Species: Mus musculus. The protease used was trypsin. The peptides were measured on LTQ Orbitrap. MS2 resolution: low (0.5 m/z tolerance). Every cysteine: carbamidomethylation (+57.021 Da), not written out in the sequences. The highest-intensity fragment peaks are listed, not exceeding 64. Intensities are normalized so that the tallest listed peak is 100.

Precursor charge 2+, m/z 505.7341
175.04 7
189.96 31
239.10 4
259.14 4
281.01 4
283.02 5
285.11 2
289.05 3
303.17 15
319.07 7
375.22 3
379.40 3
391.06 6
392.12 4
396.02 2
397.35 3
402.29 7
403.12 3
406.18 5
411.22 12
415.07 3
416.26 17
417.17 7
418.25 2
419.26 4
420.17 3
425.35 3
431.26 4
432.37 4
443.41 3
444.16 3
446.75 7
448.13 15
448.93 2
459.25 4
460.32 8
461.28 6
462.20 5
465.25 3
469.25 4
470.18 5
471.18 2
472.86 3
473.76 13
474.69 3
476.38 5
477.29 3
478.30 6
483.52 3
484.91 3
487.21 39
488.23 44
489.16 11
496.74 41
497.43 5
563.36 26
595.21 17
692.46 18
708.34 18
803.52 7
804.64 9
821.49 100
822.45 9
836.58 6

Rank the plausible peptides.
(+42.01)-M(+15.99)EEFLQR (high)

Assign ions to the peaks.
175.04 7 y1
189.96 31 b1
239.10 4 unknown
259.14 4 unknown
281.01 4 unknown
283.02 5 unknown
285.11 2 unknown
289.05 3 unknown
303.17 15 y2
319.07 7 b2
375.22 3 unknown
379.40 3 unknown
391.06 6 unknown
392.12 4 unknown
396.02 2 unknown
397.35 3 unknown
402.29 7 unknown
403.12 3 unknown
406.18 5 unknown
411.22 12 y6^2+
415.07 3 unknown
416.26 17 y3
417.17 7 unknown
418.25 2 unknown
419.26 4 unknown
420.17 3 unknown
425.35 3 unknown
431.26 4 unknown
432.37 4 unknown
443.41 3 unknown
444.16 3 unknown
446.75 7 unknown
448.13 15 b3
448.93 2 unknown
459.25 4 unknown
460.32 8 unknown
461.28 6 unknown
462.20 5 unknown
465.25 3 unknown
469.25 4 unknown
470.18 5 unknown
471.18 2 unknown
472.86 3 unknown
473.76 13 unknown
474.69 3 unknown
476.38 5 unknown
477.29 3 unknown
478.30 6 unknown
483.52 3 unknown
484.91 3 unknown
487.21 39 unknown
488.23 44 unknown
489.16 11 unknown
496.74 41 precursor-H2O^2+
497.43 5 unknown
563.36 26 y4
595.21 17 b4
692.46 18 y5
708.34 18 b5
803.52 7 unknown
804.64 9 unknown
821.49 100 y6
822.45 9 y6 M+1
836.58 6 unknown

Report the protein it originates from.
Protein prune homolog 2 (Prune2, Q52KR3), residues 1 to 7.

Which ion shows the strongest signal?
The ion observed at m/z 821.49 is y6. It represents the last 6 residues (EEFLQR), charge 1+.

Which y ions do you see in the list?
y1, y2, y3, y4, y5 and y6.